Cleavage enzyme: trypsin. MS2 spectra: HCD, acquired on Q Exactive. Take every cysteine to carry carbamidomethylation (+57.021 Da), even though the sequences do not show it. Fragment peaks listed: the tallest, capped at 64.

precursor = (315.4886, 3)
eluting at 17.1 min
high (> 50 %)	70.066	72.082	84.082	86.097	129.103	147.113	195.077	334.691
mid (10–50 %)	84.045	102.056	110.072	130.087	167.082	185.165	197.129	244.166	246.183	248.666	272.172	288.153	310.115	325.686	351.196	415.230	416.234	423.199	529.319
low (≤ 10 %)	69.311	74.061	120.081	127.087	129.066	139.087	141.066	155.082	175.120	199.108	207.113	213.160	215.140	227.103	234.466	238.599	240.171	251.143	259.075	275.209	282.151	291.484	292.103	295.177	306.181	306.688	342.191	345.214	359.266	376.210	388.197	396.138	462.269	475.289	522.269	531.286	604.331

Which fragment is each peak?
86.097 immonium L/I; 334.691 y6 2+; 72.082 immonium V; 129.103 y1-H2O; 84.082 immonium K-NH3; 147.113 y1; 130.087 y1-NH3; 84.045 immonium E-H2O; 110.072 immonium H; 248.666 y4 2+; 423.199 GDHL internal; 310.115 GDH internal; 102.056 a1; 325.686 y6-H2O 2+; 246.183 y2; 306.181 y5 2+; 359.266 y3; 259.075 b2-H2O; 74.061 y1 2+

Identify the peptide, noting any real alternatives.
EM[Oxidation]GDHLVK [confident]

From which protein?
4-hydroxyphenylpyruvate dioxygenase (Hpd, P49429), residues 81 to 88.

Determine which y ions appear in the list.
y1, y2, y3, y4, y5 and y6.

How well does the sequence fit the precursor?
Calculated m/z: 315.4884; error: +0.7 ppm.

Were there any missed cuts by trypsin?
No site was missed.